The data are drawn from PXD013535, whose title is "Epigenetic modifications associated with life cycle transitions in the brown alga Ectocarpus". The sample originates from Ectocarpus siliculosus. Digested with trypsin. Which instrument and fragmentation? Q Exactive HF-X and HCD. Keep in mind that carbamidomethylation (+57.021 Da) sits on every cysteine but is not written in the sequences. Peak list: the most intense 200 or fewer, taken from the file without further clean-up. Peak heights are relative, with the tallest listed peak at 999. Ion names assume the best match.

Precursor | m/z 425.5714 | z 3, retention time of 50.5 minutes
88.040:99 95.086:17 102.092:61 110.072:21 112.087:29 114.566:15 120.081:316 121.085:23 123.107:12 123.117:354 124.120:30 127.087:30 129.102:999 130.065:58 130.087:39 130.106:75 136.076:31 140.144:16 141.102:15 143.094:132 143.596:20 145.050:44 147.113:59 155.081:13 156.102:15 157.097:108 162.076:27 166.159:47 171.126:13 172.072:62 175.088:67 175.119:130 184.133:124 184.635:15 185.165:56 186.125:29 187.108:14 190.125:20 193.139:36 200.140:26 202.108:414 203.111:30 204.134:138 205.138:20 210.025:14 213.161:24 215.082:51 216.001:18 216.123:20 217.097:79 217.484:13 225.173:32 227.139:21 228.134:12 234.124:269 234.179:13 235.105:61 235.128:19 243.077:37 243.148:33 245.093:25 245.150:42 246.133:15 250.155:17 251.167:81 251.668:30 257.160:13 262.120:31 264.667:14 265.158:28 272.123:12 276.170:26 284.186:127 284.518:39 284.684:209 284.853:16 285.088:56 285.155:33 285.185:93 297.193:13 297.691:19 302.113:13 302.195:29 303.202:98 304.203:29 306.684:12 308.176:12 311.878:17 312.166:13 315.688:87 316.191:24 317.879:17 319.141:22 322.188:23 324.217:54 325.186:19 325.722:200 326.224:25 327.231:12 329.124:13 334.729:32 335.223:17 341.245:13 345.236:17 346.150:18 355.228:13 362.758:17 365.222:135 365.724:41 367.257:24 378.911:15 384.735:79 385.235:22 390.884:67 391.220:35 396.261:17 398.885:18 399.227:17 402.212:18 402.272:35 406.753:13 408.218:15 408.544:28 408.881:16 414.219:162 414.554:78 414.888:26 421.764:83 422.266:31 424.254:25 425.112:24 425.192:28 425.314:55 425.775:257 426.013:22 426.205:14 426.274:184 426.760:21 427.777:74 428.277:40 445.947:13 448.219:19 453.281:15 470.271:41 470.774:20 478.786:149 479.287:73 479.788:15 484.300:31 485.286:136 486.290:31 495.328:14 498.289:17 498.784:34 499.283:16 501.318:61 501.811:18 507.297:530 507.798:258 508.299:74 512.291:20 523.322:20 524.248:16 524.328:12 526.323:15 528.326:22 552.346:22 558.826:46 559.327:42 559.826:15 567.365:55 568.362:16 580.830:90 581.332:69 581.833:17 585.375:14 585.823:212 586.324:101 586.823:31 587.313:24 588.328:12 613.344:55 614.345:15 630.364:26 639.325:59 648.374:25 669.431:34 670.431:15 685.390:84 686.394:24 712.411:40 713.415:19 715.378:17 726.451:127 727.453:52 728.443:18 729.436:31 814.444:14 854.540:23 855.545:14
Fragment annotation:
175.119,y1 +R
251.167,y4++ +GLR
630.364,y5 +E
315.688,y5++
729.436,y6 +V
365.222,y6++
421.764,y7++ +I
478.786,y8++ +N
507.297,y9++ +G
580.830,y10++ +F
262.120,b2 +NF
319.141,b3 +G
484.300,y4-NH3
613.344,y5-NH3
306.684,y5-H2O++
712.411,y6-NH3
470.271,y8-NH3++
498.289,y9-H2O++
498.784,y9-NH3++
245.093,b2-NH3
302.113,b3-NH3
234.124,a2
285.155,internal GNI
399.227,internal IVEG
112.087,imm R-NH3
120.081,imm F
121.085,imm F isotope
235.128,a2 isotope
251.668,y4++ isotope
316.191,y5++ isotope
365.724,y6++ isotope
422.266,y7++ isotope
470.774,y8-NH3++ isotope
479.287,y8++ isotope
479.788,y8++ 2nd isotope
499.283,y9-NH3++ isotope
507.798,y9++ isotope
508.299,y9++ 2nd isotope
581.332,y10++ isotope
581.833,y10++ 2nd isotope
614.345,y5-NH3 isotope
713.415,y6-NH3 isotope
Rank 1: NFGNIVEGLRR
Estimated confidence: 99%
Monoisotopic mass: 1273.6891 Da; Matched intensity: 27%; Bond coverage: 8 of 10; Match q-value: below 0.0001; Residues the ladder does not order: G8-R10
Looks chimeric with: GVDFKGPGLVVGK, 3+, precursor 424.92. Ions: y1 147.113, b2 157.097, y2 204.134, b3 272.123, y3 303.202, y4 402.272, y7 669.431, y8 726.451, y9 854.540